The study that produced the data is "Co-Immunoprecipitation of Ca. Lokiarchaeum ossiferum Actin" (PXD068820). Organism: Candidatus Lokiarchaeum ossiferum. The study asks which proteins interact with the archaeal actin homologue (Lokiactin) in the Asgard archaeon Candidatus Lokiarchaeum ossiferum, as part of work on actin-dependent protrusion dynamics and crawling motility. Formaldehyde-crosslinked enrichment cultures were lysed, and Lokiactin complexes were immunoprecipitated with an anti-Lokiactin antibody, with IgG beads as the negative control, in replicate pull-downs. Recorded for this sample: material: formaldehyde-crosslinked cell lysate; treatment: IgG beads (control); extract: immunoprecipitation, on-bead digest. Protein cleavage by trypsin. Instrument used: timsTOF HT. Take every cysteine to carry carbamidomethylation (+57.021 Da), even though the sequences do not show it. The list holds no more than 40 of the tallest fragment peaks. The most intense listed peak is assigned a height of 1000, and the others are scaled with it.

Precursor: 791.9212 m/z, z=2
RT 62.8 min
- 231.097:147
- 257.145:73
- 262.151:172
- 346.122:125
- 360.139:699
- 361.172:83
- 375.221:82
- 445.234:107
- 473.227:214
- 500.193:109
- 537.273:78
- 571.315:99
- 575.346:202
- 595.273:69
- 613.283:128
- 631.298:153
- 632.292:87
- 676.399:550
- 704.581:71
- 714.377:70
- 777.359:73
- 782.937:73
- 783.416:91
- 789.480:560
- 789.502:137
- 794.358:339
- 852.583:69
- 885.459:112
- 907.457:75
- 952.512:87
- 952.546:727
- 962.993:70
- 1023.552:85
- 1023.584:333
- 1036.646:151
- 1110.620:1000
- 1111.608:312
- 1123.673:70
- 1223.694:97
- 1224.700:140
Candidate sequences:
1. TEEISAYITSLISR (prob. 0.99)
Modified residues: none; Elemental formula: C69H115N17O25; Calculated monoisotopic mass: 1581.8250 Da; Explained intensity: 71%; Backbone bonds with an ion: 9 of 13; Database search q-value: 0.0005; From protein: Roadblock/LAMTOR2 domain-containing protein (NEF87_005051, A0ABY6I1V9); Location: 45-58; Species: Candidatus Lokiarchaeum
What each peak is: [(231.097, "b2"), (262.151, "y2"), (360.139, "b3"), (473.227, "b4"), (575.346, "y5"), (613.283, "b6-H2O"), (631.298, "b6"), (676.399, "y6"), (783.416, "prec-NH3^2"), (789.480, "y7"), (794.358, "b7"), (907.457, "b8"), (952.546, "y8"), (1023.584, "y9"), (1110.620, "y10"), (1223.694, "y11"), (1224.700, "y11+i")]